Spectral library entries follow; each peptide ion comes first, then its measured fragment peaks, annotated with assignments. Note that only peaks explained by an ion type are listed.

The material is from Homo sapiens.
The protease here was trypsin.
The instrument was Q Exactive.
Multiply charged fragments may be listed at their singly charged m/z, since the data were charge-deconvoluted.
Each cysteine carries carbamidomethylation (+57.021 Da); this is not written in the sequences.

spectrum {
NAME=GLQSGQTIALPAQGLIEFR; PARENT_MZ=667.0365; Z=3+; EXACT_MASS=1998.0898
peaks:
(186.088, 5%) int. GQ|(273.119, 8%) int. QSG|(284.198, 6%) int. GLI|(286.178, 4%) int. TIA|(297.156, 9%) int. PAQ|(299.171, 6%) b3+|
(305.159, 5%) y2-NH3+|(322.187, 26%) y2+|(354.177, 5%) int. PAQG|(451.229, 6%) y3+|(467.263, 6%) y8++|(564.311, 13%) y4+|
(672.329, 4%) b7+|(677.401, 4%) y5+|(734.416, 39%) y6+|(845.453, 8%) y7-NH3+|(856.469, 4%) b9+|(862.482, 33%) y7+|
(933.515, 29%) y8+|(1030.569, 100%) y9+|(1143.662, 4%) y10+|(1214.684, 6%) y11+
}
Posterior probability: 99%